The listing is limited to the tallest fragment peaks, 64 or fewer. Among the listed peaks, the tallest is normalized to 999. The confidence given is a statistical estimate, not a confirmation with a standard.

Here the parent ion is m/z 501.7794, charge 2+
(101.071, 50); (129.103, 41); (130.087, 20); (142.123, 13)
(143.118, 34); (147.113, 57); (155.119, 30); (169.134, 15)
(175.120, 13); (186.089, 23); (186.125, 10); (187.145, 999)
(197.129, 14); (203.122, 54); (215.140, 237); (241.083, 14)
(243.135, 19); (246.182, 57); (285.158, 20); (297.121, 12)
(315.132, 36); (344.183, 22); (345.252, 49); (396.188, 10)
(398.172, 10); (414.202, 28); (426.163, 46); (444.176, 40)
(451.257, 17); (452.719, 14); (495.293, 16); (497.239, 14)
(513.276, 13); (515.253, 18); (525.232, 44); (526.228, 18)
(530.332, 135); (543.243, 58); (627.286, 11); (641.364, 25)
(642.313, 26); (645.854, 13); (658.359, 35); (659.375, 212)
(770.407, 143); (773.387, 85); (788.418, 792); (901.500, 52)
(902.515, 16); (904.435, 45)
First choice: TLEEGQVVK
How sure: 0.99
Alternatives: -
Molecular formula: C43H75N11O16; Precursor mass error: +4.9 ppm; Intensity explained: 82%; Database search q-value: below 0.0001; From protein: Small ribosomal subunit protein bS1 (rpsA, Q726F8); Species: Nitratidesulfovibrio vulgaris; Neutral mass: 1001.544 Da
Fragment annotation:
y1 147.113
y2 246.182
y3 345.252
y5 530.332
y6 659.375
y7 788.418
y8 901.500
y8^2+ 451.257
b2 215.140
b3 344.183
y1-H2O 129.103
y1-NH3 130.087
y6-H2O 641.364
y7-H2O 770.407
b2-H2O 197.129
a2 187.145
internal GQ 186.089
internal LE 243.135
internal GQV 285.158
internal EGQ-H2O 297.121
internal EGQ 315.132
internal EGQV 414.202
internal EEGQ 444.176
imm(Q) 101.071

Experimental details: Organisms in this study: Nitratidesulfovibrio vulgaris str. Hildenborough and Methanococcus maripaludis S2. Recorded for this sample: material: whole cells; medium: CCMA medium, anaerobic, 37 °C; time: stationary phase. Proteolysis was carried out with trypsin. The instrument in this experiment was Orbitrap Exploris 480; ions were fragmented by HCD.